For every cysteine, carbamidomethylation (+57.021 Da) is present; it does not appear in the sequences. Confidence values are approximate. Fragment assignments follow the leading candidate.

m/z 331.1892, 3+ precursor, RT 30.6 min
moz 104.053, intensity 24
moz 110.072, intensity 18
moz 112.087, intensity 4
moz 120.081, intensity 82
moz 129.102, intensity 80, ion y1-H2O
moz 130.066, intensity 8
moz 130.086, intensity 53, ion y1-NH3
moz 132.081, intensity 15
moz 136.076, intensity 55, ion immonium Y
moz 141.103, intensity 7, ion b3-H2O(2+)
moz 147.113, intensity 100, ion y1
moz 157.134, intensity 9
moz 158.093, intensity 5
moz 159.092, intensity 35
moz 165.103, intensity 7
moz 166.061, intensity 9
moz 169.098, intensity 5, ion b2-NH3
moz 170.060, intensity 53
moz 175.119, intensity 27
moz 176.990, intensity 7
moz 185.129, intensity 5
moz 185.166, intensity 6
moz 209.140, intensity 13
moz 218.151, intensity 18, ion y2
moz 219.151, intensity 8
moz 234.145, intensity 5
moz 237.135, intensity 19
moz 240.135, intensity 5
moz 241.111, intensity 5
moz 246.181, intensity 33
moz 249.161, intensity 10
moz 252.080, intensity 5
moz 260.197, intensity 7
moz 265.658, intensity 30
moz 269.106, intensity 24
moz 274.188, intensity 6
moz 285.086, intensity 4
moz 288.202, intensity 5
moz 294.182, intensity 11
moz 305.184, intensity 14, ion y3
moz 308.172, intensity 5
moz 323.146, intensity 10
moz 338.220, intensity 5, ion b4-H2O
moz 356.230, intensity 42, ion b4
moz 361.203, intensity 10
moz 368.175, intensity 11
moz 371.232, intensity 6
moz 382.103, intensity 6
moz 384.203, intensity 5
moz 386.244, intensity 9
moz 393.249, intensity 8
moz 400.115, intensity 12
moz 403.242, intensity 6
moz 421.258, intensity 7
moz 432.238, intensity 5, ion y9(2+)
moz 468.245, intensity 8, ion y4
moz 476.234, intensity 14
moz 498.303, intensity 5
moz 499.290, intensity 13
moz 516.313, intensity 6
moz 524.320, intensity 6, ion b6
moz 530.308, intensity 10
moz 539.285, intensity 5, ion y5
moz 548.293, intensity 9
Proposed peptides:
  KGIGPAYSAK	0.99
Precursor error: -4.1 ppm
Intensity explained: 38%
Bond coverage: 7 of 9
Protein: Adenylosuccinate synthetase (A0A8R2R9Y5)

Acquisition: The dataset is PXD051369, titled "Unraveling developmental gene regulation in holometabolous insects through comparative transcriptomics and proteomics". The sample comes from Bombyx mori. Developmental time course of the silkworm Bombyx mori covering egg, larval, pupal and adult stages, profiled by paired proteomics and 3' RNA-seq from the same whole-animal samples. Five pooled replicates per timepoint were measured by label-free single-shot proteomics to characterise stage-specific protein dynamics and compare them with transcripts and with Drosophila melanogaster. Sample conditions: material: whole animal; time: egg, freshly laid (white); stage: egg. Digested with trypsin. The instrument in this experiment was Orbitrap Exploris 480; ions were fragmented by HCD.